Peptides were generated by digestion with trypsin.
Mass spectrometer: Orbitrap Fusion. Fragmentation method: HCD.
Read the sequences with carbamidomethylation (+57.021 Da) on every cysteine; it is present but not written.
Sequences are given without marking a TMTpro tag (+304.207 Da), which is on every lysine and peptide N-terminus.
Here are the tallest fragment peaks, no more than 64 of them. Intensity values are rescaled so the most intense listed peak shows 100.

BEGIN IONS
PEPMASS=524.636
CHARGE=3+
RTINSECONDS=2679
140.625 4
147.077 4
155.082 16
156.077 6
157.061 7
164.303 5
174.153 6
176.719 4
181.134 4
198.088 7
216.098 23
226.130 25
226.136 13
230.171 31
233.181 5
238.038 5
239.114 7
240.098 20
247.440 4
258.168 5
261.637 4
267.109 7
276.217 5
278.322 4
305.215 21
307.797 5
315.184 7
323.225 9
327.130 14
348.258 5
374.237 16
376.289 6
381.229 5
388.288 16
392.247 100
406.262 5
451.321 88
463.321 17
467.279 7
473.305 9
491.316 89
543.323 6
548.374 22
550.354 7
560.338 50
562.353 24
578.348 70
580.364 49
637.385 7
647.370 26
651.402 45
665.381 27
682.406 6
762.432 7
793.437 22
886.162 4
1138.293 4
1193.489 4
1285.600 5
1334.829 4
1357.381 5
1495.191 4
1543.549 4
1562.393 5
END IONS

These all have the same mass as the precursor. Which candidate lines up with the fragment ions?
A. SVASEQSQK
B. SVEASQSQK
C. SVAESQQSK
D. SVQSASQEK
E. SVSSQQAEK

E: SVSSQQAEK. The matched b and y ions number 4 for A, 3 for B, 4 for C, 4 for D and 8 for E.

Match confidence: 99%
Peak identities:
mz,ion
198.088,int(SQ-H2O)
216.098,int(SQ)
305.215,intact tag
381.229,y4-H2O^2
392.247,b1
451.321,y1
463.321,a2
473.305,b2-H2O
491.316,b2
550.354,a3
560.338,b3-H2O
562.353,y2-H2O
578.348,b3
580.364,y2
637.385,a4
647.370,b4-H2O
651.402,y3
665.381,b4
762.432,y4-NH3
793.437,b5